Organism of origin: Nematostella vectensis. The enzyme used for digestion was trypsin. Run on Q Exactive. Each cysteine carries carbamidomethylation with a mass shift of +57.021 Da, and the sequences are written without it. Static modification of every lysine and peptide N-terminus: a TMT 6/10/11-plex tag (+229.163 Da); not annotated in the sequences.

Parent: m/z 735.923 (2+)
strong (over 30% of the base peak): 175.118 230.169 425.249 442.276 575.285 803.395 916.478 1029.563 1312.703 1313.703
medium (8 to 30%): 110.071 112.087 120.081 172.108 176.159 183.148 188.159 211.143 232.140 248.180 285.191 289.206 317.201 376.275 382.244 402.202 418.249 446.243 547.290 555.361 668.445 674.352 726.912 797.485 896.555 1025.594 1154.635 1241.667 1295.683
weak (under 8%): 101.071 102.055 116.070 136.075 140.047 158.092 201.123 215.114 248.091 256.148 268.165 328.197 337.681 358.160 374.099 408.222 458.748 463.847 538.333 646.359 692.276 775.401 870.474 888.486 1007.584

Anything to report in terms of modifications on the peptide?
Negative.

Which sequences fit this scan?
SEEVEILPLGR, probability 0.99

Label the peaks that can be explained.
[(175.12, "y1"), (232.14, "y2"), (442.28, "y4"), (555.36, "y5"), (668.45, "y6"), (797.49, "y7"), (896.56, "y8"), (1025.59, "y9"), (1154.64, "y10"), (317.20, "b1"), (446.24, "b2"), (575.29, "b3"), (674.35, "b4"), (803.40, "b5"), (916.48, "b6"), (1029.56, "b7"), (158.09, "y1-NH3"), (215.11, "y2-NH3"), (328.20, "y3-NH3"), (425.25, "y4-NH3"), (538.33, "y5-NH3"), (1007.58, "y9-H2O"), (289.21, "a1"), (418.25, "a2"), (547.29, "a3"), (646.36, "a4"), (775.40, "a5"), (888.49, "a6"), (726.91, "precursor-H2O 2+"), (183.15, "internal-LP-CO"), (211.14, "internal-LP"), (268.17, "internal-PLG"), (358.16, "internal-EEV"), (102.06, "Imm-E"), (112.09, "Imm-R-NH3"), (230.17, "intact tag")]

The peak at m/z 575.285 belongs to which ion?
Peak m/z 575.285 -> b3: the first 3 residues (SEE), charge 1+.

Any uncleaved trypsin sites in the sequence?
No site was missed.

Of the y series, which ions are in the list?
y1, y2, y4, y5, y6, y7, y8, y9 and y10.